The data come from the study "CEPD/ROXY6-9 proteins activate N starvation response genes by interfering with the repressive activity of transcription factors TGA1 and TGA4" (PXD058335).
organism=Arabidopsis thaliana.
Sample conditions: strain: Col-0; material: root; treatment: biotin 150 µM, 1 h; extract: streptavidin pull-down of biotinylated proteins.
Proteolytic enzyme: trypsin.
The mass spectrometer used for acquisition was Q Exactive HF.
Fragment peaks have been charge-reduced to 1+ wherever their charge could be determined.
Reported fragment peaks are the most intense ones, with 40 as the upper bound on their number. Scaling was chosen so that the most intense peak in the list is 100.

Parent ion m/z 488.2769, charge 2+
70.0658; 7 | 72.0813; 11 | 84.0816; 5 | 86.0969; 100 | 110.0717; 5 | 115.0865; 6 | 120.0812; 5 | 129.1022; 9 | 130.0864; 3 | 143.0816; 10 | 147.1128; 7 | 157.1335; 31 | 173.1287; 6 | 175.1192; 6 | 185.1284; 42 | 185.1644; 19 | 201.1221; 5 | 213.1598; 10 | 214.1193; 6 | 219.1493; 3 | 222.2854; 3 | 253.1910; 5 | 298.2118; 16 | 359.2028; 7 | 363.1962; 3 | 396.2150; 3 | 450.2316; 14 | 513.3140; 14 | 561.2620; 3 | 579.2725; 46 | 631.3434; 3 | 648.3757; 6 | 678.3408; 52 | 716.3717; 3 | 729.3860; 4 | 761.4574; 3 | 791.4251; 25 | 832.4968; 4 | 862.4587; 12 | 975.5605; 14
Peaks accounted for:
* 175.1192 = y1
* 363.1962 = y3
* 450.2316 = y4
* 579.2725 = y5
* 678.3408 = y6
* 791.4251 = y7
* 396.2150 = y7++
* 862.4587 = y8
* 185.1284 = b2
* 298.2118 = b3
* 561.2620 = y5-H2O
* 157.1335 = a2
* 185.1644 = int IV-CO
* 213.1598 = int IV
* 72.0813 = immonium V
* 86.0969 = immonium L/I
Match: LAIVESTSR
Certainty: 0.99
Elemental formula: C41H74N12O15
Theoretical neutral mass: 974.5397 Da
Mass error: -0.4 ppm
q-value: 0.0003
Observed mass: 974.539 Da
Order not shown by the fragments: T7-S8